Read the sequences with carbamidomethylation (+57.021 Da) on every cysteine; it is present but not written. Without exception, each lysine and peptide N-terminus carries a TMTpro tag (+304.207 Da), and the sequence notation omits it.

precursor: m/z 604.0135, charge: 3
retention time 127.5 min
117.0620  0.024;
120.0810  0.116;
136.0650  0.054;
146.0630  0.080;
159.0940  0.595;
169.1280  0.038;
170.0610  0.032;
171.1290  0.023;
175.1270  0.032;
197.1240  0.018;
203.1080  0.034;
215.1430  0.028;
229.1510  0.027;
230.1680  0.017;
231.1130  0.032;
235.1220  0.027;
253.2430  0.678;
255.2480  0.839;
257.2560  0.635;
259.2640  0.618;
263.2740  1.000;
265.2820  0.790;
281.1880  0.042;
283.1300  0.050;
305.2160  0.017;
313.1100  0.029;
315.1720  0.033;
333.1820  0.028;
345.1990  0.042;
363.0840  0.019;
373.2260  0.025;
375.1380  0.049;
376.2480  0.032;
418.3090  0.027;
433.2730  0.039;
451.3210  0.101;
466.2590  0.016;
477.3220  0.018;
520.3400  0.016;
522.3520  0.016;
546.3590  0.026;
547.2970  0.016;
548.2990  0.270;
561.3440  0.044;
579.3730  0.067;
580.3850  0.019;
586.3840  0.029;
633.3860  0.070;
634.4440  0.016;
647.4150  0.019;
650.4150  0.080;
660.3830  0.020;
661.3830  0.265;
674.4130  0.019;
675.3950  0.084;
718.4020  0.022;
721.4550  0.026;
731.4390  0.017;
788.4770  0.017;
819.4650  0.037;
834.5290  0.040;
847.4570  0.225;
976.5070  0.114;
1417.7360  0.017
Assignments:
y1	451.3210
y2	579.3730
y3	650.4150
y4	721.4550
y5	834.5290
b1	433.2730
b2	548.2990
b3	661.3830
b4	847.4570
b5	976.5070
a3	633.3860
a4	819.4650
W immonium	159.0940
intact tag	305.2160
Sequence: QDLWELAAQK
Reliability: very high
PTMs: only the fixed ones | Monoisotopic mass: 1809.0282 Da | Matched intensity: 25% | Species: Cricetulus griseus | Measured neutral mass: 1809.019 Da | Order taken from the database: none

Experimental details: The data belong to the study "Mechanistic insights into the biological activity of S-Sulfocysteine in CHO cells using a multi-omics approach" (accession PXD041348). Material from Cricetulus griseus was analysed. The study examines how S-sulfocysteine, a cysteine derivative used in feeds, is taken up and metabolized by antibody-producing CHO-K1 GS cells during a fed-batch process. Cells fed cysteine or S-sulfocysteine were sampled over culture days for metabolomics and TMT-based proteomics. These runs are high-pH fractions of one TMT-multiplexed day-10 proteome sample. Recorded for this sample: run type: fraction series; strain: CHO-K1 GS; material: cells; extract: tryptic peptides, high pH reversed-phase fraction; fraction: fraction 3. The proteins underwent trypsin digestion. The measurements were made on timsTOF Pro.